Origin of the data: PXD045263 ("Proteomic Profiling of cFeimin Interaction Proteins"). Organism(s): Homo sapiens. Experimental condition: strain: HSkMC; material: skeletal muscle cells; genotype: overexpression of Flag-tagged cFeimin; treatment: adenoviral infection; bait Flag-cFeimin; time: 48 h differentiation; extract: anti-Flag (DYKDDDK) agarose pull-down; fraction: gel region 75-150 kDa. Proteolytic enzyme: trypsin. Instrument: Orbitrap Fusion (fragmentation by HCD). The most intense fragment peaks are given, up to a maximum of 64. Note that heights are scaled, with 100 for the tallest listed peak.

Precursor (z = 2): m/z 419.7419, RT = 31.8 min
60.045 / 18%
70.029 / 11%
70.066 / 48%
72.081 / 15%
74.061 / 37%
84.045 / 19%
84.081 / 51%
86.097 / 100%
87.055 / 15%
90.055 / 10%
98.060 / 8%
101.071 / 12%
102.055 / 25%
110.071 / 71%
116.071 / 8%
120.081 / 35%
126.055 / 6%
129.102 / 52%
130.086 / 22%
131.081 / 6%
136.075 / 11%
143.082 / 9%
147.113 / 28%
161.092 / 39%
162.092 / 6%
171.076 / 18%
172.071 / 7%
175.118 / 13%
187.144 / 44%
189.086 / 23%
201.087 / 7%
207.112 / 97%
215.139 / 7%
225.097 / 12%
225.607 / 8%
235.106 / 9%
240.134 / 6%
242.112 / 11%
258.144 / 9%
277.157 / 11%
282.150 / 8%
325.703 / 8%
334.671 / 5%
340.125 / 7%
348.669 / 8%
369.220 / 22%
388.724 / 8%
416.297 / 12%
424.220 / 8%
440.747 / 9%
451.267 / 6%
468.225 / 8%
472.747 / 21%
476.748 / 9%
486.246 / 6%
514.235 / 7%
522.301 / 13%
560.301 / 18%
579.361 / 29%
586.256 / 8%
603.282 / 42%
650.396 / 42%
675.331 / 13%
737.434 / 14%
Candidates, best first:
- TSKVFEK, fairly confident, 90%
PTMs: none | Monoisotopic mass: 837.4596 Da | Error: +11.5 ppm | Share of listed intensity explained: 32% | Cleavages seen: 4 of 6 | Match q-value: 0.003
Fragment annotation:
60.045 / 18% "immonium S"
70.029 / 11% "?"
70.066 / 48% "?"
72.081 / 15% "immonium V"
74.061 / 37% "a1"
84.045 / 19% "immonium E-H2O"
84.081 / 51% "immonium K-NH3"
86.097 / 100% "?"
87.055 / 15% "?"
90.055 / 10% "?"
98.060 / 8% "?"
101.071 / 12% "?"
102.055 / 25% "?"
110.071 / 71% "?"
116.071 / 8% "?"
120.081 / 35% "immonium F"
126.055 / 6% "?"
129.102 / 52% "?"
130.086 / 22% "y1-NH3"
131.081 / 6% "?"
136.075 / 11% "?"
143.082 / 9% "?"
147.113 / 28% "y1"
161.092 / 39% "a2"
162.092 / 6% "?"
171.076 / 18% "b2-H2O"
172.071 / 7% "?"
175.118 / 13% "?"
187.144 / 44% "?"
189.086 / 23% "b2"
201.087 / 7% "?"
207.112 / 97% "?"
215.139 / 7% "?"
225.097 / 12% "?"
225.607 / 8% "?"
235.106 / 9% "?"
240.134 / 6% "?"
242.112 / 11% "?"
258.144 / 9% "y2-H2O"
277.157 / 11% "?"
282.150 / 8% "?"
325.703 / 8% "y5^2+"
334.671 / 5% "?"
340.125 / 7% "?"
348.669 / 8% "?"
369.220 / 22% "y6^2+"
388.724 / 8% "?"
416.297 / 12% "?"
424.220 / 8% "?"
440.747 / 9% "?"
451.267 / 6% "?"
468.225 / 8% "?"
472.747 / 21% "?"
476.748 / 9% "?"
486.246 / 6% "?"
514.235 / 7% "?"
522.301 / 13% "y4"
560.301 / 18% "?"
579.361 / 29% "?"
586.256 / 8% "?"
603.282 / 42% "?"
650.396 / 42% "y5"
675.331 / 13% "?"
737.434 / 14% "y6"